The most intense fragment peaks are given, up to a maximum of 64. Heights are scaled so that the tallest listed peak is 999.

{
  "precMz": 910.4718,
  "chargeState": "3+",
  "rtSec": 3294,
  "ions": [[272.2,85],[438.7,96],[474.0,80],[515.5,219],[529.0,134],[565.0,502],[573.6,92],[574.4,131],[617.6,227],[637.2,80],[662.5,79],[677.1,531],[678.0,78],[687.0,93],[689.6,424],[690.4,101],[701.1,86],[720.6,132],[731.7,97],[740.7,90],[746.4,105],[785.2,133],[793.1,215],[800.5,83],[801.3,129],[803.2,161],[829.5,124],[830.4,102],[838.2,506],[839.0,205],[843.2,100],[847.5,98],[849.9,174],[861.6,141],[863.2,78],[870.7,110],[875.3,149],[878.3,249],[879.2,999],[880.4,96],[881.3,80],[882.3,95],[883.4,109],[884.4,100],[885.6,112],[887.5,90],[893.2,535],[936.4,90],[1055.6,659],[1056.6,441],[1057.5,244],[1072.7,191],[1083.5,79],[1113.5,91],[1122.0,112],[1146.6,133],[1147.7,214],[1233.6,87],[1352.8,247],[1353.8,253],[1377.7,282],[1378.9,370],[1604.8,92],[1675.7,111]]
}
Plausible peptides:
  (tmtpro)-ELQAEATVSGSPEAPGTNVVSEPR | probable
Modified residues: a TMTpro tag on the N-terminus; Chemical formula: C109[13C]7H190N30[15N]2O43; Monoisotopic mass: 2728.3840 Da; Mass error: +3.5 ppm; Intensity explained: 38%; From protein: UBX domain-containing protein 6 (UBXN6, Q9BZV1); Taxon: Homo sapiens; Stretches of unproven order: E1-A4, E5-A6, T7-V8, P12-A14, P15-T17, N18-V20, S21-E22, P23-R24
Fragment ions:
1055.6 → y_10
677.1 → y_13^2
838.2 → b_14^2
1056.6 → y_10 iso1
689.6 → b_11^2
1377.7 → b_11
1353.8 → y_13 iso1
1352.8 → y_13
617.6 → b_9^2
1146.6 → b_8
720.6 → y_14^2
1122.0 → b_20^2
883.4 → y_8-H2O or y_18-H2O^2
746.4 → b_4
847.5 → a_5
1233.6 → b_9
272.2 → y_2
800.5 → y_7
474.0 → b_6^2

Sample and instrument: The origin of the sample is Homo sapiens. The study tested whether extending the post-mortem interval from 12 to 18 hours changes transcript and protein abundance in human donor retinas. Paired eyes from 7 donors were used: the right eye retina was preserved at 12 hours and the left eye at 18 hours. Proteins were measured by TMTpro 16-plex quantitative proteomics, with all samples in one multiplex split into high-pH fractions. Experimental condition: material: retina (macular punch inferior to fovea); mixed in multiplex: post-mortem interval 12 h and 18 h, 7 donors; fraction: high pH fraction 17% acetonitrile. Protease: trypsin. The fragmentation method was CID, and the measurements were made on Orbitrap Eclipse. Fragment m/z values are accurate only to about 0.5.